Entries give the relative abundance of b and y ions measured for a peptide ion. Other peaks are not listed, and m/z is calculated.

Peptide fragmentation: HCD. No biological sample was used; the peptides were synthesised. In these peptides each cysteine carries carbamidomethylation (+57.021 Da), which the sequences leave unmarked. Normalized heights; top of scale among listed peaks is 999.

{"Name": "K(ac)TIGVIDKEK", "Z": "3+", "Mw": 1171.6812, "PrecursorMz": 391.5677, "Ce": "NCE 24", "moz": [147.113, 202.629, 260.142, 272.160, 276.155, 316.684, 366.219, 385.245, 394.729, 404.250, 442.266, 451.271, 501.795, 513.795, 519.277, 541.334, 632.361, 731.430, 788.451], "height": [210, 40, 30, 210, 140, 470, 50, 110, 220, 310, 569, 390, 310, 30, 999, 330, 639, 40, 589], "annotation": ["y1", "y3²⁺", "y4²⁺", "b2", "y2", "y5²⁺", "y6²⁺", "b3", "y7²⁺", "y3", "b4", "y8²⁺", "y9²⁺", "b9²⁺", "y4", "b5", "y5", "y6", "y7"]}

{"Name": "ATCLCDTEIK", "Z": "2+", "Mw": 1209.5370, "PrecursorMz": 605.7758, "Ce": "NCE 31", "moz": [147.113, 173.092, 260.197, 333.123, 389.239, 446.207, 490.287, 519.733, 570.257, 765.345, 878.429, 1038.459, 1139.507], "height": [270, 210, 210, 170, 100, 40, 200, 240, 100, 999, 729, 659, 50], "annotation": ["y1", "b2", "y2", "b3", "y3", "b4", "y4", "y8²⁺", "y9²⁺", "y6", "y7", "y8", "y9"]}

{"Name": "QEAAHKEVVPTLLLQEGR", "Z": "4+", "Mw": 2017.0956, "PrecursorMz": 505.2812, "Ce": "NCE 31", "moz": [175.119, 181.095, 232.140, 245.124, 258.108, 301.666, 329.146, 358.208, 361.183, 363.861, 400.183, 489.242, 496.762, 545.288, 595.812, 602.326, 652.354, 708.896, 715.410, 828.494, 893.448, 992.516], "height": [70, 110, 250, 10, 70, 80, 20, 20, 330, 10, 10, 999, 70, 60, 120, 999, 240, 50, 350, 40, 40, 90], "annotation": ["y1", "y3²⁺", "y2", "y4²⁺", "b2", "y5²⁺", "b3", "y6²⁺", "y3", "b10³⁺", "b4", "y4", "b9²⁺", "b10²⁺", "b11²⁺", "y5", "b12²⁺", "b13²⁺", "y6", "y7", "b8", "b9"]}

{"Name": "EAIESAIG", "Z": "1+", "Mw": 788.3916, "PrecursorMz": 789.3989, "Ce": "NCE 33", "moz": [189.123, 201.087, 314.171, 443.214, 530.246, 601.283], "height": [160, 999, 849, 260, 160, 500], "annotation": ["y2", "b2", "b3", "b4", "b5", "b6"]}